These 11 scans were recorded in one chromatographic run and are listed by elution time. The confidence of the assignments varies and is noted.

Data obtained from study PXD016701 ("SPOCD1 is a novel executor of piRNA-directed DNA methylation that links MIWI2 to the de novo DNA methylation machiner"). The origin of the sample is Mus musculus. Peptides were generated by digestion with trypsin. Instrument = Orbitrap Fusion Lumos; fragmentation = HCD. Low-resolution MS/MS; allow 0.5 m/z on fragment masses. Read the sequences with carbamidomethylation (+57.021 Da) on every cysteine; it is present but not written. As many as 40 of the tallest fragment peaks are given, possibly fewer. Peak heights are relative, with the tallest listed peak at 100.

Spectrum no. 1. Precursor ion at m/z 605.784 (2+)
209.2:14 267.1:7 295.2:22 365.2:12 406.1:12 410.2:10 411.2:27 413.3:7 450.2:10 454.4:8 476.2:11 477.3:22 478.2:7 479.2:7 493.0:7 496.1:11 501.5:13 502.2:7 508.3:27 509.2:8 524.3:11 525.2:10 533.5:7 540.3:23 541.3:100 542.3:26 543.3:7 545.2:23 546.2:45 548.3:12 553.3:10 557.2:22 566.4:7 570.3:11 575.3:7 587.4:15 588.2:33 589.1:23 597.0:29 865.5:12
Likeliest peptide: AHHTACKEEK, probability 0.90
Mods: only the fixed ones; Molecular formula: C49H79N17O17S; Bonds covered: 4 of 9; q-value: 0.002; Protein match: Protein kinase C and casein kinase substrate in neurons protein 2 (Pacsin2, Q9WVE8); Location: 158-167
Labelled peaks:
- b2, 209.2
- y8-H2O^2, 493.0
- y4, 533.5
- y9^2, 570.3
- prec-H2O^2, 597.0
- y7, 865.5

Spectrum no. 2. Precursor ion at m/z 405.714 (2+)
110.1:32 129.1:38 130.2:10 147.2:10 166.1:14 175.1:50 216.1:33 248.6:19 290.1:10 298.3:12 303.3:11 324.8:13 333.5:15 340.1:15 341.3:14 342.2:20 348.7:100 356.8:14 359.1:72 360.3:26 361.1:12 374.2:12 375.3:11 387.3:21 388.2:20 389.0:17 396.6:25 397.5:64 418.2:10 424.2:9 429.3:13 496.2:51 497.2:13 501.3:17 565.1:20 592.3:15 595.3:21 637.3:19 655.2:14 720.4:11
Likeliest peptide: TNVHPSR, probability 0.65
Labelled peaks:
- imm. H, 110.1
- y1, 175.1
- b2, 216.1
- y4^2, 248.6
- y5^2, 298.3
- y3, 359.1
- prec-H2O^2, 396.6
- a4, 424.2
- y4, 496.2
- y4+i, 497.2
- y5, 595.3

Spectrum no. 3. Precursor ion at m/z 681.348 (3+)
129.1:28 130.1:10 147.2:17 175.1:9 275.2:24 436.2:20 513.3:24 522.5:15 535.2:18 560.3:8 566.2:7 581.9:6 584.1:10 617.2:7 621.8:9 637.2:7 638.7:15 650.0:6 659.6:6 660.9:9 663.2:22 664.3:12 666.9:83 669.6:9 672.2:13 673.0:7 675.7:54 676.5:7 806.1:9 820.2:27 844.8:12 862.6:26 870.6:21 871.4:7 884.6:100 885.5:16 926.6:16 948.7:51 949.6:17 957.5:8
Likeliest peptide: TPRPECEESRPLSVEKK, probability 0.90
Mods: only the fixed ones; Molecular formula: C85H144N26O30S; Bonds covered: 7 of 16; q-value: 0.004; Protein match: 3'-5' exoribonuclease 1 (Eri1, Q7TMF2); Location: 18-34
Labelled peaks:
- y1-H2O, 129.1
- y1, 147.2
- y2, 275.2
- b7^2, 436.2
- y9-H2O^2, 513.3
- y9^2, 522.5
- b10^2, 621.8
- prec-H2O^3, 675.7
- b14^2, 820.2
- y14^2, 844.8
- b7, 870.6
- b7+i, 871.4
- b15^2, 884.6
- b16^2, 948.7

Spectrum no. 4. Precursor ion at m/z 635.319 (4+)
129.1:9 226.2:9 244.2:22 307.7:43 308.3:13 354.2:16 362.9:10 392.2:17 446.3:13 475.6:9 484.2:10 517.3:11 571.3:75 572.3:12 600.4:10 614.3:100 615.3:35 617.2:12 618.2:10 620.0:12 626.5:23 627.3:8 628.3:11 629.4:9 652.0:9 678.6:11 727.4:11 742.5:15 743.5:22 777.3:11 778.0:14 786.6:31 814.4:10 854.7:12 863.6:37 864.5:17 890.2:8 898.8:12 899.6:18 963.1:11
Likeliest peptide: RPEATTASKEQGVESPGAQPASSPR, probability 0.90
Mods: none; Molecular formula: C104H172N34O40; Bonds covered: 9 of 24; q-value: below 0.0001; Protein match: Alpha-taxilin (Txlna, Q6PAM1); Location: 501-525
Labelled peaks:
- a1, 129.1
- a2, 226.2
- y6^2, 307.7
- y4, 446.3
- y5, 517.3
- b11^2, 600.4
- y6, 614.3
- y6+i, 615.3
- b12-H2O^2, 620.0
- b13^2, 678.6
- b7, 727.4
- y7, 742.5
- b15^2, 786.6
- b8, 814.4
- b18^2, 898.8
- b19^2, 963.1

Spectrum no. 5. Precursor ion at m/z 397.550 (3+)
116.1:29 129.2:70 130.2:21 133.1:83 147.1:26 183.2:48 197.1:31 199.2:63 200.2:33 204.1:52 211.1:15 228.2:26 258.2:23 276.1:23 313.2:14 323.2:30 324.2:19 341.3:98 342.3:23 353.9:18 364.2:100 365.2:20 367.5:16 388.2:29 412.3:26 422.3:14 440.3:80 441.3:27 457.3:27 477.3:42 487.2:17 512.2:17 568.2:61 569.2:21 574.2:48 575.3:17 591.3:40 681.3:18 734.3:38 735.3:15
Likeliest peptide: KVIVCNLCGK, probability 0.99
Mods: only the fixed ones; Molecular formula: C50H91N15O14S2; Bonds covered: 8 of 9; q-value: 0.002; Protein match: Zinc finger CCHC domain-containing protein 3 (Zcchc3, Q8BPK2); Location: 365-374
Labelled peaks:
- y1-H2O, 129.2
- y1, 147.1
- y2, 204.1
- b2-NH3, 211.1
- b2, 228.2
- a3, 313.2
- b3-H2O, 323.2
- b3, 341.3
- y3, 364.2
- y3+i, 365.2
- a4, 412.3
- b4-H2O, 422.3
- b4, 440.3
- b4+i, 441.3
- y4, 477.3
- y5, 591.3

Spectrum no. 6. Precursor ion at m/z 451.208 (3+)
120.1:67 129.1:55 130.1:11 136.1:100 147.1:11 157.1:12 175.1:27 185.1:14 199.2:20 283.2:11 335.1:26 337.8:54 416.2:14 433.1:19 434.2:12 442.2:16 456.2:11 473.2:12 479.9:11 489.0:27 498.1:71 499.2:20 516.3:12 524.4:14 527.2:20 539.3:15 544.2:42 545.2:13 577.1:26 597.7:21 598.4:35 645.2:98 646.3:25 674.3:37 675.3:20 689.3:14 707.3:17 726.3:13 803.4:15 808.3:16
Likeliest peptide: KSEQAYFYCR, probability 0.99
Mods: only the fixed ones; Molecular formula: C60H86N16O18S; Bonds covered: 6 of 9; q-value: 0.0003; Protein match: Beta-defensin 19 (Defb19, Q8K3I8); Location: 40-49
Labelled peaks:
- imm. F, 120.1
- imm. Y, 136.1
- y1, 175.1
- y2, 335.1
- b4, 473.2
- y3, 498.1
- y3+i, 499.2
- b5-NH3, 527.2
- b5, 544.2
- b5+i, 545.2
- y4, 645.2
- y4+i, 646.3
- b6-H2O, 689.3
- b6, 707.3
- y5, 808.3

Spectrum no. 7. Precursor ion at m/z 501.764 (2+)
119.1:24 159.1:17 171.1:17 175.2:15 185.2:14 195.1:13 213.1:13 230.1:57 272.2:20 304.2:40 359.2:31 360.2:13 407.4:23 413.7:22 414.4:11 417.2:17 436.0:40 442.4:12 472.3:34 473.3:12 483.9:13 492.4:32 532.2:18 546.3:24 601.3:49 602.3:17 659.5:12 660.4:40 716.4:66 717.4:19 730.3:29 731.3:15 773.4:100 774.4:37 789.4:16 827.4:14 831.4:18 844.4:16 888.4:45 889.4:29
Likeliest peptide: ASQGLELER, probability 0.99
Mods: none; Molecular formula: C41H71N13O16; Bonds covered: 7 of 8; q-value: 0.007; Protein match: Collagen alpha-1(XVIII) chain (Col18a1, P39061); Location: 642-650
Labelled peaks:
- b2, 159.1
- y1, 175.2
- y2, 304.2
- y3, 417.2
- prec-H2O^2, 492.4
- y4, 546.3
- y5, 659.5
- y6, 716.4
- y6+i, 717.4
- y7-NH3, 827.4
- y7, 844.4

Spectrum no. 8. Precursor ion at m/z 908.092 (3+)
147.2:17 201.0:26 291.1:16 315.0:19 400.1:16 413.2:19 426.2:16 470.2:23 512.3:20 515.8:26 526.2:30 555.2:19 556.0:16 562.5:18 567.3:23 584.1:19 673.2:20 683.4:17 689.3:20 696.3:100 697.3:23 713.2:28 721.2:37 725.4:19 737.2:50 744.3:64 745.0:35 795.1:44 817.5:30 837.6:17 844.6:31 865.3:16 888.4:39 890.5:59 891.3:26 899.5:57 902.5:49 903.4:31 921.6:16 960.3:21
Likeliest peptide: [+42.0106]-AERAPEPGAEAEAGAGGEAAAEEGAAGRK, probability 0.90
Mods: acetylation on the N-terminus; Molecular formula: C110H176N36O45; Bonds covered: 10 of 28; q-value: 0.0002
Labelled peaks:
- y4-H2O, 413.2
- b4, 470.2
- y11^2, 515.8
- b10^2, 526.2
- b5, 567.3
- y15^2, 673.2
- b6, 696.3
- b6+i, 697.3
- b15^2, 725.4
- y17^2, 737.2
- b16-H2O^2, 745.0
- y8, 817.5
- y9, 888.4

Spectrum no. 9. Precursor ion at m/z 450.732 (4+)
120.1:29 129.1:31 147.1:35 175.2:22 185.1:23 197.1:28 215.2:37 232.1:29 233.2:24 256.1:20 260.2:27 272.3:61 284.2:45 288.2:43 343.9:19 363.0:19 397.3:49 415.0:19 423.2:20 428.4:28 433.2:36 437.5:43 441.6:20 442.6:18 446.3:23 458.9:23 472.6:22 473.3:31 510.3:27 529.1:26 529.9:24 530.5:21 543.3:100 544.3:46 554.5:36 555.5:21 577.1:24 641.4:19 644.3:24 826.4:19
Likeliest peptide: ACSSSDKHALVTPWLK, probability 0.99
Mods: only the fixed ones; Molecular formula: C79H126N22O24S; Bonds covered: 10 of 15; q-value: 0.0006; Protein match: E3 ubiquitin-protein ligase listerin (Ltn1, Q6A009); Location: 722-737
Labelled peaks:
- y1-H2O, 129.1
- y1, 147.1
- b2, 232.1
- y2, 260.2
- y4^2, 272.3
- b8-H2O^2 or y3-H2O, 428.4
- b8^2, 437.5
- y3, 446.3
- b9^2, 472.6
- b10^2, 529.1
- y4, 543.3
- y4+i, 544.3
- y15^3, 577.1
- y5, 644.3

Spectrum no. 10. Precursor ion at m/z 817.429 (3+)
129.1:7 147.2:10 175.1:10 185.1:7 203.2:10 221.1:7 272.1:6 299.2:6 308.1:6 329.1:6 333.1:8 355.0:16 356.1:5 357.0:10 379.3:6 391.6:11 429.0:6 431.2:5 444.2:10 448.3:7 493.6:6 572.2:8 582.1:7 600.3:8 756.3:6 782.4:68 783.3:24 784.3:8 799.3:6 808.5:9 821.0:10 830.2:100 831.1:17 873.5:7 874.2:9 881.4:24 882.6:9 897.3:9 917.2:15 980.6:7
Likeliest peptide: TTSGTGLSSPPLAAQTVVPLQHCK, probability 0.90
Mods: only the fixed ones; Molecular formula: C105H176N30O35S; Bonds covered: 10 of 23; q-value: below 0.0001; Protein match: Transmembrane protein 39B (Tmem39b, Q810L4); Location: 45-68
Labelled peaks:
- y1-H2O, 129.1
- y1, 147.2
- a2, 175.1
- b2-H2O, 185.1
- b2, 203.2
- b3-H2O, 272.1
- b4-H2O, 329.1
- y6^2, 391.6
- y3, 444.2
- y4, 572.2
- b7-H2O, 600.3
- y6, 782.4
- y6+i, 783.3
- y15-H2O^2, 821.0
- y15^2, 830.2
- y16^2, 873.5
- y7, 881.4
- y7+i, 882.6
- y17^2, 917.2
- y8, 980.6

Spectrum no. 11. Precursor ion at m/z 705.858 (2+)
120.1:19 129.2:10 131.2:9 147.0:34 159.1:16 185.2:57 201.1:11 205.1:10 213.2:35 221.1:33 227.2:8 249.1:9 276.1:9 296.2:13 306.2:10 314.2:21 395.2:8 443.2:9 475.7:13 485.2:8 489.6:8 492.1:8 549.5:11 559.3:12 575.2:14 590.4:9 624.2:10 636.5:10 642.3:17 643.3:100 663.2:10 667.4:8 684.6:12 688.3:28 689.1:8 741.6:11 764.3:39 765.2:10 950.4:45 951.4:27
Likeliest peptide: LVTFWTNCLEK, probability 0.99
Mods: only the fixed ones; Molecular formula: C65H99N15O18S; Bonds covered: 7 of 10; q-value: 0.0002; Protein match: GATOR1 complex protein DEPDC5 (Depdc5, P61460); Location: 1575-1585
Labelled peaks:
- imm. F, 120.1
- y1, 147.0
- imm. W, 159.1
- a2, 185.2
- b2, 213.2
- y2, 276.1
- b3-H2O, 296.2
- b3, 314.2
- b4-H2O, 443.2
- y7^2, 475.7
- y8^2, 549.5
- y5, 663.2
- y6, 764.3
- y6+i, 765.2
- y7, 950.4
- y7+i, 951.4